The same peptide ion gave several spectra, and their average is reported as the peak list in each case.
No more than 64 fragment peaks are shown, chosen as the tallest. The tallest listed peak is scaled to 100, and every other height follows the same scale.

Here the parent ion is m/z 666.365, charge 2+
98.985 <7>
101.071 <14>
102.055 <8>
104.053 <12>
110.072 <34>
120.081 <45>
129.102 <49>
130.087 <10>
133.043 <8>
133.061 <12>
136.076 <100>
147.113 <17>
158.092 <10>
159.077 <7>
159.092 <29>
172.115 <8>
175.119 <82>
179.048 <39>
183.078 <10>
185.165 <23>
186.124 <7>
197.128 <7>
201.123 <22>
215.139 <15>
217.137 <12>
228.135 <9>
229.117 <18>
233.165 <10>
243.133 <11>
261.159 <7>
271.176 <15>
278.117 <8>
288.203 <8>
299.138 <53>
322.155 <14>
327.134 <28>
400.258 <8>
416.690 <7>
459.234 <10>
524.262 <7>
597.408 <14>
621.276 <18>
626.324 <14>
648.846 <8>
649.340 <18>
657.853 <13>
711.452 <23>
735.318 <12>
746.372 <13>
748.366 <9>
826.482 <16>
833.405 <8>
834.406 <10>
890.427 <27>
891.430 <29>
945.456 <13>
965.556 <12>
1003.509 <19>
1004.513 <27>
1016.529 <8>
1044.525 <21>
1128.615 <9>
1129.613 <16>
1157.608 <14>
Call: WYRDNPLVIR (secure)
Explained intensity: 41% | Cleavages seen: 7 of 9 | Organism: Escherichia coli
Peaks accounted for:
Imm-Y 136.076
y1-NH3 158.092
Imm-W 159.092
y1 175.119
y2-NH3 271.176
y2 288.203
a2 322.155
internal-DNP 327.134
b6^2 416.690
y5 597.408
b4 621.276
precursor-NH3^2 657.853
y6 711.452
b5 735.318
y7 826.482
b7 945.456
y8-NH3 965.556
a8 1016.529
b8 1044.525
y9-NH3 1128.615
a9 1129.613
b9 1157.608

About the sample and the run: Species sampled: Escherichia coli. Fragmentation type: HCD.